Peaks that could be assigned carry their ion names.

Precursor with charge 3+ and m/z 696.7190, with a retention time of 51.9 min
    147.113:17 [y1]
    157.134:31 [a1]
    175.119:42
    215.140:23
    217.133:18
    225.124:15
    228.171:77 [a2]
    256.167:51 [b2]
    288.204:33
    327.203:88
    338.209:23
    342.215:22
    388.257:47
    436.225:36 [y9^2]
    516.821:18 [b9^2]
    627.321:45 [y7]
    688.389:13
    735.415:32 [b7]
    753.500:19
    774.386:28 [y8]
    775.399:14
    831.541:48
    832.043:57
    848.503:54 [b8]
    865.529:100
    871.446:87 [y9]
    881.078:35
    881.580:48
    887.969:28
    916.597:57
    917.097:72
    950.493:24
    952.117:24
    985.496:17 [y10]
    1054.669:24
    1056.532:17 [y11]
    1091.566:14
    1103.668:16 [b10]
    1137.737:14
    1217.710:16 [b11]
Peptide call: K(prop)AHLGTALK(prop)ANPFGGASHAK
Conf.: 0.30
Other candidates: (prop)-KAHLGTALK(prop)ANPFGGASHAK (confidence 0.05)
Localization is not certain.

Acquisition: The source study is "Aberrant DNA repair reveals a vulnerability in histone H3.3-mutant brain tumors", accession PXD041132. The sample originates from Homo sapiens. Recorded for this sample: strain: U2OS; material: cells (histone gel bands from total extract). Enzymatic digestion was performed using trypsin. Run on Q Exactive HF, fragmented with HCD.